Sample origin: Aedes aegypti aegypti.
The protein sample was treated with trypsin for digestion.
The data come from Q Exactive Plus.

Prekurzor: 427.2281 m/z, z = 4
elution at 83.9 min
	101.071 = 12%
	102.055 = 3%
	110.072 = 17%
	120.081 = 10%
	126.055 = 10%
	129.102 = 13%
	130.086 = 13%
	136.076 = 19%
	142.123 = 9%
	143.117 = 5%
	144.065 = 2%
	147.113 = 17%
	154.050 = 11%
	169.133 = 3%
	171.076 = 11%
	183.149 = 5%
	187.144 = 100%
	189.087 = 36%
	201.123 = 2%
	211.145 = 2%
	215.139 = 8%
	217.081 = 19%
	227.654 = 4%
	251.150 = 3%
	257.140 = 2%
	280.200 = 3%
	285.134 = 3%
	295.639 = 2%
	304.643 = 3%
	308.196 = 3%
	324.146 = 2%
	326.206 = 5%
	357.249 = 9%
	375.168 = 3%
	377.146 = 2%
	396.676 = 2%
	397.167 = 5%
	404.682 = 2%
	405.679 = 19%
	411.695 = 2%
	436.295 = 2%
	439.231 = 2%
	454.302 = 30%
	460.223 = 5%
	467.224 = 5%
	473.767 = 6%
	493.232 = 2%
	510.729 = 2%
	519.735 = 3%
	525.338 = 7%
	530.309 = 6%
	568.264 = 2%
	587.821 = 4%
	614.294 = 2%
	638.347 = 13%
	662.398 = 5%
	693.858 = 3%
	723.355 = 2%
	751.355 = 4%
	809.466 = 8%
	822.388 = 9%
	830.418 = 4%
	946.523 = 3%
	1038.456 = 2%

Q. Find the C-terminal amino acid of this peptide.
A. Lysine, written K.

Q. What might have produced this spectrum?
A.
#1 TISETDLHFHAPPIK (prob. 0.99)

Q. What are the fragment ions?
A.
  102.055 imm. E
  110.072 imm. H
  120.081 imm. F
  129.102 y1-H2O
  130.086 y1-NH3
  147.113 y1
  183.149 int. PI-CO
  187.144 a2
  189.087 int. SE-CO
  201.123 int. IS
  211.145 int. PI
  215.139 b2
  217.081 int. SE
  227.654 y4 2+
  251.150 int. LH
  257.140 int. HF-CO
  285.134 int. HF
  308.196 int. PPI
  357.249 y3
  436.295 y4-H2O
  454.302 y4
  467.224 int. TDLH
  473.767 y8 2+
  493.232 int. HFHA
  525.338 y5
  530.309 y9 2+
  587.821 y10 2+
  638.347 y11 2+
  662.398 y6
  693.858 y12-H2O 2+
  809.466 y7
  946.523 y8